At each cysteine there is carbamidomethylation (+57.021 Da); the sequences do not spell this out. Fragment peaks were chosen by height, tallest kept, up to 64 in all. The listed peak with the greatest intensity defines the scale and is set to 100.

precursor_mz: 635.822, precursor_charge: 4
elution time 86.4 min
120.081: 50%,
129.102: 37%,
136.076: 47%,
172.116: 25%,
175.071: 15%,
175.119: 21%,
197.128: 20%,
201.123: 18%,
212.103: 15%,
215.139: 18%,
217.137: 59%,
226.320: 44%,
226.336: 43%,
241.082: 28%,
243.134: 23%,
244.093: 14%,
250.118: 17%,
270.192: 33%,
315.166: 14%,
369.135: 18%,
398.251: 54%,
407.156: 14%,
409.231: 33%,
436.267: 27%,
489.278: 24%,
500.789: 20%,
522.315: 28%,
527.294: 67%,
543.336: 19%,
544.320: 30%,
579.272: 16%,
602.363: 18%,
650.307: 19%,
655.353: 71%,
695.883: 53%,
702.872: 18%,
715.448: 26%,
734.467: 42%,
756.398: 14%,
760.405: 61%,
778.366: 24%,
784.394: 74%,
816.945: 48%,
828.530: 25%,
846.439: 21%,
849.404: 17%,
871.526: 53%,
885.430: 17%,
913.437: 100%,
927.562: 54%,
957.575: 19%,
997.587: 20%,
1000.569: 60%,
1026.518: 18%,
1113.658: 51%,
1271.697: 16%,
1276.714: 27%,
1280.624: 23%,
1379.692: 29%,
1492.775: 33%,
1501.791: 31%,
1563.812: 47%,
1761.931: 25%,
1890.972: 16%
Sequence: CHAPLAQAQALVTSELERFQDR, fairly high, 90%
Share of listed intensity explained: 16%
Cleavages seen: 10 of 21
Protein match: Protein FAM136A (Fam136a, B0BN94)
Residues: 57-78
Fragment matches:
* 120.08 = imm F
* 175.12 = y(1)
* 369.14 = b(3)
* 579.27 = b(5)
* 650.31 = b(6)
* 778.37 = b(7)
* 846.44 = y(14)^2
* 849.40 = b(8)
* 1280.62 = y(10)
* 1379.69 = y(11)
* 1492.78 = y(12)
* 1563.81 = y(13)
* 1890.97 = y(16)

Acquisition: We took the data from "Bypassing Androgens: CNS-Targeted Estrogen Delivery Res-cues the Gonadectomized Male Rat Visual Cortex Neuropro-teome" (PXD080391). The specimen is from Rattus norvegicus. Recorded for this sample: strain: Brown Norway; material: visual cortex; treatment: orchiectomy. Digestion: trypsin. Source instrument: Orbitrap Exploris 480.